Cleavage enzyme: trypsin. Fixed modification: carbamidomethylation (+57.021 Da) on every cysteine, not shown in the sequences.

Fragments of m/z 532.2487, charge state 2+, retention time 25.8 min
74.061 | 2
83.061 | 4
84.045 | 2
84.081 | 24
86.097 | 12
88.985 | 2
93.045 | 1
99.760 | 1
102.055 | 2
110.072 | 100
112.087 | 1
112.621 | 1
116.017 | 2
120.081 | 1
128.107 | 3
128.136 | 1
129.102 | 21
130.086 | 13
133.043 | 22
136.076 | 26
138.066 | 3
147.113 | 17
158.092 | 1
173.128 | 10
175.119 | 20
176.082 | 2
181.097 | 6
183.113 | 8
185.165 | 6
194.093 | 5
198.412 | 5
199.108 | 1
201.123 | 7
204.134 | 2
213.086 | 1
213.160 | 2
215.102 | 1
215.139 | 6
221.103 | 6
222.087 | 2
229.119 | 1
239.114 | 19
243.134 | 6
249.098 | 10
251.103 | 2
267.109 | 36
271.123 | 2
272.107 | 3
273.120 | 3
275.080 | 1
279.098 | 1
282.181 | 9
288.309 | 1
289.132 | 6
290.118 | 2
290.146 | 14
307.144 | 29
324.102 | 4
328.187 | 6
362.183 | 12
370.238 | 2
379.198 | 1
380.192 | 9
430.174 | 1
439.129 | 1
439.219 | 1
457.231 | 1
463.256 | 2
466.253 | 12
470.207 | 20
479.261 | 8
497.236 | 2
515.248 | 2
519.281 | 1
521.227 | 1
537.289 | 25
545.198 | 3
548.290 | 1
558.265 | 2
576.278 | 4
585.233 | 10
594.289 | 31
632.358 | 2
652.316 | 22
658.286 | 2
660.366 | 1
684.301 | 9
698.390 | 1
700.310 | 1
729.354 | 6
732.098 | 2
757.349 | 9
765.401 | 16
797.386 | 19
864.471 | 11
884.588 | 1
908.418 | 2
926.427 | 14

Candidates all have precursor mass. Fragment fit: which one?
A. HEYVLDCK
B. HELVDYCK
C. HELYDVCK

Option B. How many b and y ions match? 7 for A, 12 for B and 9 for C.

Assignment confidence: 99%
Assigned peaks: 84.045 immonium E-H2O, 84.081 immonium K-NH3, 86.097 immonium L/I, 102.055 immonium E, 110.072 immonium H, 129.102 y1-H2O, 130.086 y1-NH3, 133.043 immonium C(cam), 136.076 immonium Y, 147.113 y1, 185.165 internal-LV-CO, 213.160 internal-LV, 215.102 internal-VD, 215.139 internal-EL-CO, 239.114 a2, 243.134 internal-EL, 249.098 b2-H2O, 251.103 internal-DY-CO, 267.109 b2, 279.098 internal-DY, 289.132 y2-H2O, 290.118 y2-NH3, 307.144 y2, 324.102 internal-YC, 328.187 internal-LVD, 362.183 b3-H2O, 380.192 b3, 439.129 internal-DYC, 457.231 internal-ELVD, 470.207 y3, 479.261 b4, 576.278 b5-H2O, 585.233 y4, 594.289 b5, 684.301 y5, 729.354 a6, 757.349 b6, 797.386 y6, 908.418 y7-H2O, 926.427 y7
Probable co-eluting peptide: VTVIDAPGHR [z=2] - 175.119 y1, 201.123 b2, 466.253 y4, 537.289 y5, 652.316 y6, 765.401 y7, 864.471 y8